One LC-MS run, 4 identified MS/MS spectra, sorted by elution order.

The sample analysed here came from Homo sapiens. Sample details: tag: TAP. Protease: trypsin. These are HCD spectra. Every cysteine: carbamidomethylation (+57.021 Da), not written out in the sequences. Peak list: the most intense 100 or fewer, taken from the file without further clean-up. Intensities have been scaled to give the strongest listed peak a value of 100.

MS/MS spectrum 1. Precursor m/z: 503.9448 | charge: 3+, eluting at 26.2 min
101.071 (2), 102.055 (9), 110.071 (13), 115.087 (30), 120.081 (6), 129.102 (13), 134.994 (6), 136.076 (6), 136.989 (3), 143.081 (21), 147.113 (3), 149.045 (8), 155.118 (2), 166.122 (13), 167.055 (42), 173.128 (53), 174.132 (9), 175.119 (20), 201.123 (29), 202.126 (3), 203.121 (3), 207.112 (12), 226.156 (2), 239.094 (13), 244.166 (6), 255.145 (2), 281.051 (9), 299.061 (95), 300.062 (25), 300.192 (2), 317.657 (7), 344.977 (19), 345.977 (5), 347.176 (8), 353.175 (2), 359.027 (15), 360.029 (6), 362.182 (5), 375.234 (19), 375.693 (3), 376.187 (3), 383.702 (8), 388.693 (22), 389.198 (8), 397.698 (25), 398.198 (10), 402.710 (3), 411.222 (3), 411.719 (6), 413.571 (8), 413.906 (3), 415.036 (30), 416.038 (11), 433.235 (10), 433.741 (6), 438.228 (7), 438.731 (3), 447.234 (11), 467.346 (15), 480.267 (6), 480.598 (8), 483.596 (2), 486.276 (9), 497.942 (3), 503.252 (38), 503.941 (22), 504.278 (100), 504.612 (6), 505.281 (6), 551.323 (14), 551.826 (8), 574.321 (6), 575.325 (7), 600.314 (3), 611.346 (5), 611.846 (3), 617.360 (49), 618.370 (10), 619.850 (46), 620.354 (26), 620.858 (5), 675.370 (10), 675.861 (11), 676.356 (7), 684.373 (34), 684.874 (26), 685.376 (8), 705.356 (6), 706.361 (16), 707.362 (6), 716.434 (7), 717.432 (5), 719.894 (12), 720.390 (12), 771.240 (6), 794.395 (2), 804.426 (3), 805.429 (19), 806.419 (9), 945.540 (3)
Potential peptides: {"AAEHRQTVLESIR": "99%"}
Modifications: none
Molecular formula: C63H108N22O21
Theoretical neutral mass: 1508.8059 Da
Intensity explained: 42%
Bonds covered: 10 of 12
Source protein: ATPase family AAA domain-containing protein 3A (ATAD3A, Q9NVI7)
Taxon: Homo sapiens
Peak annotations:
y5	617.360
y10++	619.850
y11++	684.373
a2	115.087
y10++ M+1	620.354
y11++ M+1	684.874
b7++	397.698
prec+++	503.941
b7-H2O++	388.693
b2	143.081
y1	175.119
y3	375.234
y9++	551.323
H immonium	110.071
y12++	719.894
y12++ M+1	720.390
y11-NH3++	675.861
b8++	447.234
y11-H2O++	675.370
b7++ M+1	398.198
y4-H2O	486.276
E immonium	102.055
b6++	347.176
y11++ M+2	685.376
b7-H2O++ M+1	389.198
y10+++	413.571
y9++ M+1	551.826
y12+++ M+1	480.598
b8-H2O++	438.228
y11-NH3++ M+1	676.356
y6	716.434
y12+++	480.267
y10++ M+2	620.858
y10-NH3++	611.346
y6 M+1	717.432
b8-H2O++ M+1	438.731
prec-H2O+++	497.942
y10-NH3++ M+1	611.846
y8	945.540
y10+++ M+1	413.906
Q immonium	101.071
b7	794.395

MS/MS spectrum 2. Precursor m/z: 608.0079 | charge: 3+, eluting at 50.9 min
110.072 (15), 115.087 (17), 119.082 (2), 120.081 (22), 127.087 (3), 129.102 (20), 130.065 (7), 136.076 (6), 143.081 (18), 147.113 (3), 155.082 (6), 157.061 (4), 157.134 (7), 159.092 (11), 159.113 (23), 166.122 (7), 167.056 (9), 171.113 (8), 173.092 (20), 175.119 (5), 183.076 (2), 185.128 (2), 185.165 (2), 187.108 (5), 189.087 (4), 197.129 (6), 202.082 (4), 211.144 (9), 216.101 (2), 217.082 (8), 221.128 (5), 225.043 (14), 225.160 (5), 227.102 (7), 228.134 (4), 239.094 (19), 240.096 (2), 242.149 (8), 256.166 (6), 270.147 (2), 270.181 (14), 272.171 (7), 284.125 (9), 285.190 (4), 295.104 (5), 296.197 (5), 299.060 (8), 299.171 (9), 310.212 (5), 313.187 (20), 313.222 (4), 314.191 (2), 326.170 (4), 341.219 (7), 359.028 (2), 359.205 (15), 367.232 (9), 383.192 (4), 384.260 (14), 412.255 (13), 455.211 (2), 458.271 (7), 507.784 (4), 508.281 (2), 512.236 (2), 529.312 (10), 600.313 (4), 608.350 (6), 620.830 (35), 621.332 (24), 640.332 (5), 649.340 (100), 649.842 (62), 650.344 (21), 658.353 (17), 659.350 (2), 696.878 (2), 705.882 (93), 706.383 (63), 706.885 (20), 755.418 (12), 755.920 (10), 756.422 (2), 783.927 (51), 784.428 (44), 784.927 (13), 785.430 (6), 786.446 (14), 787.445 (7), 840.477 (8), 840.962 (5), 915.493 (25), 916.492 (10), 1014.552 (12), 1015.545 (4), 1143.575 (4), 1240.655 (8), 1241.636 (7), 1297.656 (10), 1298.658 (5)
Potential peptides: {"AALGVLGPEVEKEAVSPR": "99%"}
Modifications: none
Molecular formula: C80H136N22O26
Theoretical neutral mass: 1820.9996 Da
Intensity explained: 76%
Bonds covered: 15 of 17
Source protein: Mitogen-activated protein kinase kinase kinase 6 (MAP3K6, O95382)
Taxon: Homo sapiens
Peak annotations:
y12++	649.340
y13++	705.882
y13++ M+1	706.383
y12++ M+1	649.842
y15++	783.927
y15++ M+1	784.428
y11++	620.830
y8	915.493
y11++ M+1	621.332
internal VS-CO	159.113
y12++ M+2	650.344
y13++ M+2	706.885
b4	313.187
b2	143.081
a2	115.087
y6	658.353
y3	359.205
y7	786.446
a5	384.260
internal LGV	270.181
b5	412.255
y15++ M+2	784.927
y9	1014.552
y14++	755.418
y5	529.312
y14++ M+1	755.920
y8 M+1	916.492
internal GPE	284.125
internal VLGP	367.232
internal ALG	242.149
y16++	840.477
y11	1240.655
internal LG	171.113
y7 M+1	787.445
y2	272.171
internal PE	227.102
internal ALGV	341.219
internal AL-CO	157.134
y4	458.271
b3	256.166
y15++ M+3	785.430
internal GP	155.082
y4-NH3++	221.128
y1	175.119
internal VS	187.108
y9++	507.784
internal PEV	326.170
internal GPEV	383.192
a4	285.190
internal GP-CO	127.087
internal AL	185.128
y9++ M+1	508.281
y13-H2O++	696.878
b4 M+1	314.191
internal PEVE	455.211
y14++ M+2	756.422

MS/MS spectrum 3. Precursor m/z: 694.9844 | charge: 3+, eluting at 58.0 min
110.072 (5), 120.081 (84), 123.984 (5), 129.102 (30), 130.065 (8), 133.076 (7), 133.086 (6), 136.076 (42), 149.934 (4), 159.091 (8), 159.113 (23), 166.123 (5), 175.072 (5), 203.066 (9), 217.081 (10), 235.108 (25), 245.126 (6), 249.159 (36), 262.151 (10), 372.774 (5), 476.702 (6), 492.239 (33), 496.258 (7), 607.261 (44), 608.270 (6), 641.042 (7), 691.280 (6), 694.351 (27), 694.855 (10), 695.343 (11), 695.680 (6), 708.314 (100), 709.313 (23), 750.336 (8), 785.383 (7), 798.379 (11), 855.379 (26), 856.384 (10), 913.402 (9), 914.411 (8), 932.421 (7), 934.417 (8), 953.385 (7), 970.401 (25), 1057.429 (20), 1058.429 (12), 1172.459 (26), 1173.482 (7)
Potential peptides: {"IYKDMFLDSN[Deamidated]FTDTESR": "99%"}
Modifications: deamidation on N10
Molecular formula: C91H135N21O33S
Theoretical neutral mass: 2081.9252 Da
Intensity explained: 68%
Bonds covered: 9 of 16
Source protein: Mitogen-activated protein kinase kinase kinase 5 (MAP3K5, Q99683)
Taxon: Homo sapiens
Peak annotations:
y6	708.314
F immonium	120.081
y5	607.261
Y immonium	136.076
a2	249.159
y4	492.239
y10	1172.459
y7	855.379
y8	970.401
y6 M+1	709.313
y9	1057.429
y9 M+1	1058.429
b6	798.379
y7 M+1	856.384
internal TD	217.081
y2	262.151
internal DS	203.066
y8-NH3	953.385
y5 M+1	608.270
y6-NH3	691.280
y8-H2O++	476.702
y2-NH3	245.126

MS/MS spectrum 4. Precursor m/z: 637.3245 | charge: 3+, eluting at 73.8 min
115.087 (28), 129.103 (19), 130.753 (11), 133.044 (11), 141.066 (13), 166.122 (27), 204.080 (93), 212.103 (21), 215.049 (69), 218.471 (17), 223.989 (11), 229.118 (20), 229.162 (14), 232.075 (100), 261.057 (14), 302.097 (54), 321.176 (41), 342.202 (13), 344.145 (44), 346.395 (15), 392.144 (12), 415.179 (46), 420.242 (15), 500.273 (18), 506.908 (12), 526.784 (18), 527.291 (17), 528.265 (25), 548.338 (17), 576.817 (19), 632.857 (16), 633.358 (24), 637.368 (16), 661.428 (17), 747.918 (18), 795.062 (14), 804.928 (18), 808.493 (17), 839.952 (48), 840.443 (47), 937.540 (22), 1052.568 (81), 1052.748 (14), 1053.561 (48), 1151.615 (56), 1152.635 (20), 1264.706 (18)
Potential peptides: {"ACAN[Deamidated]DLLVDEFLKVSSK": "99%"}
Modifications: deamidation on N4
Molecular formula: C83H136N20O29S
Theoretical neutral mass: 1908.9503 Da
Intensity explained: 62%
Bonds covered: 10 of 16
Source protein: Mitogen-activated protein kinase kinase kinase 5 (MAP3K5, Q99683)
Taxon: Homo sapiens
Peak annotations:
b2	232.075
a2	204.080
y9	1052.568
y10	1151.615
internal AN[Deamidated]D	302.097
y15++	839.952
internal AN[Deamidated]DL	415.179
internal N[Deamidated]DL	344.145
y3	321.176
y11++ M+1	633.358
y8	937.540
internal DL	229.118
y1-H2O	129.103
y9++	526.784
y11	1264.706
y5	548.338
y7	808.493
y9++ M+1	527.291
y6	661.428
y11++	632.857
y4	420.242
internal DLL	342.202
internal DEF	392.144
C(cam) immonium	133.044